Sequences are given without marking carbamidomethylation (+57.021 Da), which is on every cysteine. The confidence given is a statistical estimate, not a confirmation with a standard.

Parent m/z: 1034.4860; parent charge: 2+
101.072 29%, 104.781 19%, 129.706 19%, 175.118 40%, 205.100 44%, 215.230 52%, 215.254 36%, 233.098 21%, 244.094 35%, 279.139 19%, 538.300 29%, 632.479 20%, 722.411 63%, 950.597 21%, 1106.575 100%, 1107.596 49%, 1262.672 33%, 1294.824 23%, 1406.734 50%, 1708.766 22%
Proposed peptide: TMQDGEGSGVAPTDALSLYR
Confidence: 0.90
Modifications: none
Calculated monoisotopic mass: 2066.9579 Da
Matched intensity: 61%
Backbone bonds with an ion: 7 of 19
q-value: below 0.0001
Measured neutral mass: 2066.957 Da
Order not fixed by the main ion series: T1-M2, Q3-E6, G7-S8, G9-V10, A11-D14, A15-L16, S17-Y19
Annotation: y1 +R = 175.118; y4 +SLY = 538.300; y6 +AL = 722.411; y10 = 1106.575; y12 +GV = 1262.672; y14 +GS = 1406.734; b2 +TM = 233.098; a2 = 205.100; QD internal = 244.094; imm Q = 101.072

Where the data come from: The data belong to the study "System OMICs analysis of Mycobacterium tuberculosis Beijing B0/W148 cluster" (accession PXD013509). Taxon: Mycobacterium tuberculosis. The sample: material: cells; medium: Middlebrook 7H9 with OADC; extract: whole-cell lysate, in-gel trypsin digest. Digestion enzyme: trypsin. Instrument: Q Exactive.